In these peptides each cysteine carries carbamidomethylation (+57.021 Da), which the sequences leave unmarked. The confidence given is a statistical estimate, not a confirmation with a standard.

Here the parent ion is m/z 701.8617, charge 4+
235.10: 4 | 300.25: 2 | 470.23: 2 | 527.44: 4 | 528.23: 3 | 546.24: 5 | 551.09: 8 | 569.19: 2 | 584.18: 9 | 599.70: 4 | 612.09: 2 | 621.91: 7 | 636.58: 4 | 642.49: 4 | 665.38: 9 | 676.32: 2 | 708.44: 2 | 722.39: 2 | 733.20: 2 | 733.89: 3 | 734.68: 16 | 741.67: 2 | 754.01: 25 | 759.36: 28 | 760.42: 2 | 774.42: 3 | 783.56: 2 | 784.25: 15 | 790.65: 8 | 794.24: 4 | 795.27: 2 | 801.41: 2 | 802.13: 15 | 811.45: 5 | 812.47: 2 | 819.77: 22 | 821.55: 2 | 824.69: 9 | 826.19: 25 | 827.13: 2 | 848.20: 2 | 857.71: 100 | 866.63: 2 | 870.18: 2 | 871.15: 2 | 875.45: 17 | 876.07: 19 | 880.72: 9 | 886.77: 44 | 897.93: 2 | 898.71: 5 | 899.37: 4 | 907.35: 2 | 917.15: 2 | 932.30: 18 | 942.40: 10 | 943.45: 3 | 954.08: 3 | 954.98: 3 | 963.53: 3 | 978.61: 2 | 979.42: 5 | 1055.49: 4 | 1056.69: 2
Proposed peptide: LVNRGGEKISPAEIDAVLMQHPDVSE - confident
Modifications: none; Molecular formula: C120H198N34O41S; Cleavages seen: 11 of 25; From protein: Oxalate--CoA ligase (pcs60, O74976); Neutral mass: 2803.418 Da; Order not fixed by the main ion series: L1-S10, P11-E13, I14-D15, Q20-H21, P22-D23
Annotation:
m/z 235.10: y2
m/z 546.24: y5
m/z 584.18: b17^3+
m/z 665.38: y6-H2O or b19^3+
m/z 676.32: b13^2+
m/z 754.01: b21^3+
m/z 790.65: b15^2+
m/z 811.45: y7
m/z 812.47: y7 13C
m/z 824.69: b23^3+
m/z 826.19: b16^2+
m/z 857.71: b24^3+
m/z 875.45: b17^2+
m/z 876.07: y16^2+
m/z 886.77: b25^3+
m/z 932.30: b18^2+
m/z 942.40: y8
m/z 943.45: y8 13C
m/z 1055.49: y9
m/z 1056.69: y9 13C

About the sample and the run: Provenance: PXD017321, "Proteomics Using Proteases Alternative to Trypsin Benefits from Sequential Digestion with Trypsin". The analysed material came from Schizosaccharomyces pombe OY26. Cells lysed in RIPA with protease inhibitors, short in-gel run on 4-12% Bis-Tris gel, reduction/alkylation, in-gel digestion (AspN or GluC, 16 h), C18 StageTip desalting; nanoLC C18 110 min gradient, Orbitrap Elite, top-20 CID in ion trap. Sample conditions: strain: oy26; material: whole cell lysate; extract: in-gel digest with GluC. Protein cleavage by Glu-C. Measured on LTQ Orbitrap Elite (CID). Low-resolution MS/MS; allow 0.5 m/z on fragment masses.